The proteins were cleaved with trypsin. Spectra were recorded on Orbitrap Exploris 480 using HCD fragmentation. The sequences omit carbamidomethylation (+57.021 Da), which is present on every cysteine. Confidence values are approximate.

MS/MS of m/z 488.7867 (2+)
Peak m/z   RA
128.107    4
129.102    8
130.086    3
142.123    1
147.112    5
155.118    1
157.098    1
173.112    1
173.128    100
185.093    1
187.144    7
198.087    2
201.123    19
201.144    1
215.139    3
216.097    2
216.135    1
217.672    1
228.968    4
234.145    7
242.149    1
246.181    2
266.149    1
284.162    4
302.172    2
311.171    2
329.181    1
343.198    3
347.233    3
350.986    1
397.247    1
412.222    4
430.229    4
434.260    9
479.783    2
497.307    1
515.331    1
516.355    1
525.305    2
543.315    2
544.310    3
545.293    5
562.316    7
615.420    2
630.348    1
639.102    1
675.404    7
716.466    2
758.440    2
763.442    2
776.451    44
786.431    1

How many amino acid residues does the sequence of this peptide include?
9 residues in total.

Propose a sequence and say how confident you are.
  TVTLQSLSK - 99%

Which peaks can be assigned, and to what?
147.112 (y1), 234.145 (y2), 347.233 (y3), 434.260 (y4), 562.316 (y5), 675.404 (y6), 776.451 (y7), 201.123 (b2), 302.172 (b3), 543.315 (b5), 630.348 (b6), 129.102 (y1-H2O), 130.086 (y1-NH3), 216.135 (y2-H2O), 544.310 (y5-H2O), 545.293 (y5-NH3), 758.440 (y7-H2O), 284.162 (b3-H2O), 397.247 (b4-H2O), 525.305 (b5-H2O), 173.128 (a2), 479.783 (precursor-H2O²⁺), 187.144 (TL-CO internal), 198.087 (QS-H2O internal), 215.139 (TL internal), 216.097 (QS internal), 242.149 (LQ internal), 311.171 (LQS-H2O internal), 329.181 (LQS internal), 343.198 (TLQ internal), 430.229 (TLQS internal)

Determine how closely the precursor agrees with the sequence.
From the calculated m/z, 488.7873, an error of -1.2 ppm follows.

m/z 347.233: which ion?
Assignment for m/z 347.233: y3, i.e. the last 3 residues (LSK), charge 1+.

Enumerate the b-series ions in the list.
b2, b3, b5 and b6.

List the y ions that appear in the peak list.
y1, y2, y3, y4, y5, y6 and y7.